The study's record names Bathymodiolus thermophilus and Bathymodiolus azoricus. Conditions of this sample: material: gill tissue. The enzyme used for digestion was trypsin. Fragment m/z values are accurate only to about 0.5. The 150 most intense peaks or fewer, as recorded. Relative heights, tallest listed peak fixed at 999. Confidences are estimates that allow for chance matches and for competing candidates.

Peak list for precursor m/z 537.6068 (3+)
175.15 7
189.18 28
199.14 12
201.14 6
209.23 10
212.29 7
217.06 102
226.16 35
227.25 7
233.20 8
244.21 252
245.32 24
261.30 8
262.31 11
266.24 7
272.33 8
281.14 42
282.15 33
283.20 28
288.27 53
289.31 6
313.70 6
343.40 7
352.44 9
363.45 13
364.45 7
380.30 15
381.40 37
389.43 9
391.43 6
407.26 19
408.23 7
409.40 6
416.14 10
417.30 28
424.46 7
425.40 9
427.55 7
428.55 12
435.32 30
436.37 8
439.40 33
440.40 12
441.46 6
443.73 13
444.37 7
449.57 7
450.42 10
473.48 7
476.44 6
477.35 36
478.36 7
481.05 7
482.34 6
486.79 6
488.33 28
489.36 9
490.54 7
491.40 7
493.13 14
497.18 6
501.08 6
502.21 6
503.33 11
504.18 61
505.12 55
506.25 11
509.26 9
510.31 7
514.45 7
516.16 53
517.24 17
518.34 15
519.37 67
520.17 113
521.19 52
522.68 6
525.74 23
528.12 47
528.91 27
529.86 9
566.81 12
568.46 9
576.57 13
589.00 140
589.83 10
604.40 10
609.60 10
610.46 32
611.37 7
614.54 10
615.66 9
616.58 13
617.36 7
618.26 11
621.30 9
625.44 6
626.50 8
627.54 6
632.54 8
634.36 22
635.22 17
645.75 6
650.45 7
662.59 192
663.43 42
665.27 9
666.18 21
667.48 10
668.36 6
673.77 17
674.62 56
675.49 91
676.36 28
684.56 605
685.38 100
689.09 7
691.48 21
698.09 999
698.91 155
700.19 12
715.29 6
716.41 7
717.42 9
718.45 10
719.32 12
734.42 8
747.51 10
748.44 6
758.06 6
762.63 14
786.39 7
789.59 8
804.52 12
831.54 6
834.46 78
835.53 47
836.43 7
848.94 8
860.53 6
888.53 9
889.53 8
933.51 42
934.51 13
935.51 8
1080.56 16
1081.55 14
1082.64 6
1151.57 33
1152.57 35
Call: SEAFVSLDQFKDPK [confident]
Mods: none
Elemental formula: C73H111N17O24
Calculated mass: 1609.7988 Da
Error: -0.1 ppm
Intensity explained: 53%
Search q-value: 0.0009
Precursor neutral mass: 1609.799 Da
Residues the ladder does not order: S1-E2, V5-L7, D8-Q9, F10-D12, P13-K14
Fragment ions: 189.18 is a2 | 217.06 is b2 | 226.16 is y2-H2O | 244.21 is y2 | 288.27 is b3 | 417.30 is b4-H2O | 435.32 is b4 | 436.37 is b4 iso1 | 439.40 is y7²⁺ | 589.00 is y10²⁺ | 634.36 is y5 | 662.59 is y11²⁺ | 675.49 is b12-H2O²⁺ | 684.56 is b12²⁺ | 698.09 is y12²⁺